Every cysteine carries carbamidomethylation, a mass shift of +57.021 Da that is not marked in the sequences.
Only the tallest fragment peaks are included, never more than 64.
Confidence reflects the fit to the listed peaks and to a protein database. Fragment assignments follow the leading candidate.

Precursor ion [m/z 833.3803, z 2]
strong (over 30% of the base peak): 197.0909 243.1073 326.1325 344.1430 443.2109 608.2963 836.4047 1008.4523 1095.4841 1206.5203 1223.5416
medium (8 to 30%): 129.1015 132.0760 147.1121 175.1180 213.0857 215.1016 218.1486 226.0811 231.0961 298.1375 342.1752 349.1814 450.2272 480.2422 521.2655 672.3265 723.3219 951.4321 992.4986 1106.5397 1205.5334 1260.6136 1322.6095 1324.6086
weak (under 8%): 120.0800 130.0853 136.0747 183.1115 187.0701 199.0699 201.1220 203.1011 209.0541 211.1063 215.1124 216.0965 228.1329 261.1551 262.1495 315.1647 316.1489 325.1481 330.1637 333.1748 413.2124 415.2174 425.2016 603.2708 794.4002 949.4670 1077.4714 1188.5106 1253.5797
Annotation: 175.1180 is y1; 197.0909 is b2-18; 203.1011 is internal TE-28; 213.0857 is internal TE-18; 215.1016 is b2; 216.0965 is internal QS; 228.1329 is internal VQ; 231.0961 is internal TE; 262.1495 is y2; 315.1647 is internal VQS; 316.1489 is a3; 326.1325 is b3-18; 330.1637 is internal TEV; 344.1430 is b3; 349.1814 is y3; 415.2174 is a4; 425.2016 is b4-18; 443.2109 is b4; 450.2272 is y4; 521.2655 is y5; 603.2708 is y12-18^2+; 608.2963 is y6; 723.3219 is y7; 836.4047 is y8; 951.4321 is y9; 1008.4523 is y10; 1077.4714 is y11-18; 1095.4841 is y11; 1205.5334 is y12-18; 1206.5203 is y12-17; 1223.5416 is y12; 1322.6095 is y13
Assignment: [Acetyl]-ATEVQSGDLDSATSSR
Certainty: 99%
Elemental formula: C65H108N20O31; Precursor mass error: -1.7 ppm; Intensity explained: 71%; Cleavages seen: 14 of 15; Species: Sparus aurata; Observed mass: 1664.746 Da

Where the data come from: Sample source (organism): Sparus aurata. Conditions of this sample: material: skin mucus; treatment: hypoxia. Cleavage enzyme: trypsin. Instrument used: Q Exactive.